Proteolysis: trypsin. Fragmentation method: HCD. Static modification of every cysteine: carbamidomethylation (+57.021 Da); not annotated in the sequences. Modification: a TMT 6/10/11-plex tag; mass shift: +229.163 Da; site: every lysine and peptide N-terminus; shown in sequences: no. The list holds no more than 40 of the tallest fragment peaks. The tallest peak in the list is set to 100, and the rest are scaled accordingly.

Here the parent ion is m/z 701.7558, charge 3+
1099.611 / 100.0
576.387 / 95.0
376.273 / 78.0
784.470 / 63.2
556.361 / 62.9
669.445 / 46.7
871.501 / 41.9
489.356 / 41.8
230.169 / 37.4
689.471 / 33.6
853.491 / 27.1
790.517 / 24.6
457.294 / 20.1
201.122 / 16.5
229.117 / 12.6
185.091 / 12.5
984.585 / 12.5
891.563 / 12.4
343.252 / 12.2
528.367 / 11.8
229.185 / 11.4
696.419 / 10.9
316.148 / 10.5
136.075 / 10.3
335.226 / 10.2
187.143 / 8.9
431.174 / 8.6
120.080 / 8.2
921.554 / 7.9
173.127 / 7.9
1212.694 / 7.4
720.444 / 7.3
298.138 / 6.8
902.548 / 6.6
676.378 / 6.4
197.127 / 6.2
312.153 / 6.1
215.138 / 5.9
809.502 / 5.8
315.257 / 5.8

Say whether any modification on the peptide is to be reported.
The answer is no.

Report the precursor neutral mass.
Taking the proton mass 1.00728 off the m/z and then multiplying by 3 gives 2102.246 Da.

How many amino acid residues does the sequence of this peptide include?
Residue count: 15.

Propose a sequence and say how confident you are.
INVIDSLDLTTLSIK
Probability correct: 99%
Next best: none

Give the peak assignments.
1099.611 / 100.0 b8
576.387 / 95.0 y3
376.273 / 78.0 y1
784.470 / 63.2 b5
556.361 / 62.9 b3
669.445 / 46.7 b4
871.501 / 41.9 b6
489.356 / 41.8 y2
230.169 / 37.4 cleaved tag
689.471 / 33.6 y4
853.491 / 27.1 b6-H2O
790.517 / 24.6 y5
457.294 / 20.1 b2
201.122 / 16.5 internal SL
229.117 / 12.6 internal ID
185.091 / 12.5 ?
984.585 / 12.5 b7
891.563 / 12.4 y6
343.252 / 12.2 b1
528.367 / 11.8 a3
229.185 / 11.4 ?
696.419 / 10.9 ?
316.148 / 10.5 internal IDS
136.075 / 10.3 ?
335.226 / 10.2 ?
187.143 / 8.9 internal LT-CO
431.174 / 8.6 internal DSLD
120.080 / 8.2 ?
921.554 / 7.9 ?
173.127 / 7.9 internal SL-CO
1212.694 / 7.4 b9
720.444 / 7.3 ?
298.138 / 6.8 internal IDS-H2O
902.548 / 6.6 ?
676.378 / 6.4 ?
197.127 / 6.2 internal LT-H2O
312.153 / 6.1 ?
215.138 / 5.9 internal LT
809.502 / 5.8 ?
315.257 / 5.8 a1

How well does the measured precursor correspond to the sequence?
The theoretical value, m/z 701.7607, yields a relative error of -7.1 ppm.

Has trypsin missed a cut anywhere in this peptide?
No, none.

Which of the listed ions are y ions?
y1, y2, y3, y4, y5 and y6.